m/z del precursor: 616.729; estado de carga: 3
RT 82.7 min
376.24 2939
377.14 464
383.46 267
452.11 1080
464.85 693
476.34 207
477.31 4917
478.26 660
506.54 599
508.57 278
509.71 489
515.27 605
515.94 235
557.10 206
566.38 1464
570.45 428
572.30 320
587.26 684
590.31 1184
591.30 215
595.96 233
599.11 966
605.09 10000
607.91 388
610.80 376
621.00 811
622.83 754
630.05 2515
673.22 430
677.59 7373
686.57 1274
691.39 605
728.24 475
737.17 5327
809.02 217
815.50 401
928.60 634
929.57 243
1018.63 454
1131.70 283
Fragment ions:
y1 +K[TMT6plex]: 376.24
y2 +T: 477.31
y3 +L: 590.31
y4 +T: 691.39
b5: 815.50
b6 +L: 928.60
b6^2: 464.85
b7^2 +T: 515.27
b9^2 +QT: 630.05
b10^2 +L: 686.57
b11^2 +T: 737.17
y3-H2O: 572.30
b3-H2O: 587.26
b8-H2O^2: 570.45
b9-H2O^2: 621.00
b10-H2O^2: 677.59
y1 M+1: 377.14
y3 M+1: 591.30
b6 M+1: 929.57
Peptide: [TMT6plex]-YLVPILTQTLTK[TMT6plex] (prob. 0.99)
PTMs: a TMT 6/10/11-plex tag on the N-terminus and a TMT 6/10/11-plex tag on K12 | Formula: C82[13C]8H152N16[15N]2O22 | Monoisotopic mass: 1847.1538 Da | Intensity explained: 61% | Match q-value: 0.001 | Protein match: Importin subunit beta-1 (KPNB1, Q14974) | Residues: 321-332 | Protein's organism: Homo sapiens | Measured neutral mass: 1847.165 Da

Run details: The origin of the sample is Homo sapiens. Doxycycline-induced AT1R-APEX cells, biotin-phenol/H2O2 labeling, TCA precipitation, streptavidin enrichment, LysC/trypsin on-bead digestion, SL-TMT labeling and pooling, Sep-Pak C18; Orbitrap Fusion / Fusion Lumos LC-MS/MS. Conditions of this sample: material: cells (streptavidin-enriched proximity-labeled proteins); genotype: doxycycline-inducible AT1R-APEX overexpression; extract: biotin-streptavidin enrichment; method: TMT multiplexed labeling, Orbitrap. Digestion was done with trypsin. The technique used to fragment the peptides was CID. Fragment m/z values are accurate only to about 0.5.